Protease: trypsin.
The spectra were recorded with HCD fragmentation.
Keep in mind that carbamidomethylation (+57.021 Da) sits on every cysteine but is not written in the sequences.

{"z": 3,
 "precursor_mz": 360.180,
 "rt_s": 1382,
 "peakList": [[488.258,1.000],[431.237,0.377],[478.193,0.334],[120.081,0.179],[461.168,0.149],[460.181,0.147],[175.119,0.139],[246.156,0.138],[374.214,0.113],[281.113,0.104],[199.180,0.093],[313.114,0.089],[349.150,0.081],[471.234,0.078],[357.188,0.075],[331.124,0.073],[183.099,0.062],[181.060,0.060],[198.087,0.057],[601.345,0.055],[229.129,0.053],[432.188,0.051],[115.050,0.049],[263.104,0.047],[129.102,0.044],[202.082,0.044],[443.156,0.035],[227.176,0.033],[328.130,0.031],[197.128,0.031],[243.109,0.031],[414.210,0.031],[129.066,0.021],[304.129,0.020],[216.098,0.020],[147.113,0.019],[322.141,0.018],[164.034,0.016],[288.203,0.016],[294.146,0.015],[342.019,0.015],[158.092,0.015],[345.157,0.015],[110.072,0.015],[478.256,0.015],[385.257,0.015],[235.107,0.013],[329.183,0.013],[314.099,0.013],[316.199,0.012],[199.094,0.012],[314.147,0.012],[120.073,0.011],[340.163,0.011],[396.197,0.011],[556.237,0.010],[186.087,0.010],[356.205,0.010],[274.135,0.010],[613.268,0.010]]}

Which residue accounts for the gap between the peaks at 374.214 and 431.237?
The observed gap, 57.023, agrees with the residue mass of glycine (G), 57.021.

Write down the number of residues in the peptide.
Peptide length = 10 residues.

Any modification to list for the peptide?
The answer is no.

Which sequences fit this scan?
FDSQLGGQAR
Probability correct: 99%
Close rivals: none found

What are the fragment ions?
y(5) 488.258; y(4) 431.237; b(4) 478.193; Imm-F 120.081; b(4)-NH3 461.168; b(4)-H2O 460.181; y(1) 175.119; y(2) 246.156; y(3) 374.214; internal-DSQ-H2O 313.114; y(5)-NH3 471.234; y(3)-NH3 357.188; internal-DSQ 331.124; internal-SQ-H2O 198.087; y(6) 601.345; y(2)-NH3 229.129; internal-GG 115.050; b(2) 263.104; internal-GGQ 243.109; y(4)-NH3 414.210; internal-SQ 216.098; a(3) 322.141; y(1)-NH3 158.092; a(2) 235.107; internal-SQL 329.183; internal-GGQA 314.147; internal-GQ 186.087; y(3)-H2O 356.205

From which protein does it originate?
Cingulin (CGN, Q9P2M7), residues 185 to 194.

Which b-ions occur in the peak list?
b2 and b4.

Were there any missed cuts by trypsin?
None were missed.